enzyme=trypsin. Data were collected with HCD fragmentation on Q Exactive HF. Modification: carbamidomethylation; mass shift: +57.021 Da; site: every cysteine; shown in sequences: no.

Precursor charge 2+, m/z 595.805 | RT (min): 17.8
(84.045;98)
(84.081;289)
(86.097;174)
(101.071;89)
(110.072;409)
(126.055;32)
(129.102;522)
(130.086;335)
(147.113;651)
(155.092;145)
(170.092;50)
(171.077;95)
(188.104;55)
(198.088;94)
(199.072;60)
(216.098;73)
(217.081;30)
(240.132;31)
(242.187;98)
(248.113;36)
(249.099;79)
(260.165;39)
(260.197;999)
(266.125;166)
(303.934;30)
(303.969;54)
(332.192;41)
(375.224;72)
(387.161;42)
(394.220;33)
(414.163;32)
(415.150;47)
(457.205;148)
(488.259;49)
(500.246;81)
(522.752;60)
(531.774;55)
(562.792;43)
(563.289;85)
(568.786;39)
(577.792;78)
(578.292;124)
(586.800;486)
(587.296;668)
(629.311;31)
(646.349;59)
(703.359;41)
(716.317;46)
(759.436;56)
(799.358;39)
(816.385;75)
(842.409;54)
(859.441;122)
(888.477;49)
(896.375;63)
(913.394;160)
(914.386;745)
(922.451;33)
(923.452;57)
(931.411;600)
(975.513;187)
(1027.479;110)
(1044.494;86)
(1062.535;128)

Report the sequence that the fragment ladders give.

Precursor m/z 595.805, charge 2+, neutral mass 1189.595 Da.

y ions, from the C-terminus, starting at water plus a proton (19.018):
y1 147.113: +128.095 = K
y2 260.197: +113.084 = L/I
y3 375.224: +115.027 = D
y5 646.349: +271.125 = maybe D + R; order not shown
y6 759.436: +113.087 = L/I
y7 888.477: +129.041 = E
y8 975.513: +87.036 = S
y9 1062.535: +87.022 = S
Going from the last y ion to the whole peptide (MH+): 128.07 = Q

b ladder, starting at 1.007 for a proton, read from the N-terminus:
b2 216.098: +215.091 = maybe N + T, or Q + S; order not shown
b(n) 816.385: +600.287 = a gap of unknown composition
b(n) 931.411: +115.026 = D
b(n) 1044.494: +113.083 = L/I
MH+ minus water minus the last b ion: 128.10 = K

Together the steps give QSSEL{271.125}DLK, with each open stretch written as its mass. L stands for leucine or isoleucine, which have the same mass.

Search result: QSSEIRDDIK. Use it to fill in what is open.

271.125 Da is RD, whose residues add up to 271.128.
The whole peptide comes to 1189.594 Da, against 1189.595 measured.

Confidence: firm
Ion assignments: 260.197 y2 | 914.386 b8-NH3 | 587.296 p-NH3^2 | 147.113 y1 | 931.411 b8 | 129.102 y1-H2O | 586.800 p-H2O^2 | 130.086 y1-NH3 | 84.081 imm(K-NH3) | 975.513 y8 | 86.097 imm(L/I) | 913.394 b8-H2O | 457.205 b8-H2O^2 | 1062.535 y9 | 242.187 y2-H2O | 84.045 imm(E-H2O) | 198.088 b2-H2O | 101.071 a1 | 1044.494 b9 | 500.246 internal IRDD | 816.385 b7 | 216.098 b2 | 375.224 y3 | 199.072 b2-NH3 | 522.752 b9^2 | 646.349 y5 | 759.436 y6 | 188.104 a2 | 531.774 y9^2 | 888.477 y7 | 488.259 y8^2 | 415.150 b4-NH3 | 387.161 internal RDD | 799.358 b7-NH3 | 414.163 b4-H2O | 217.081 internal SE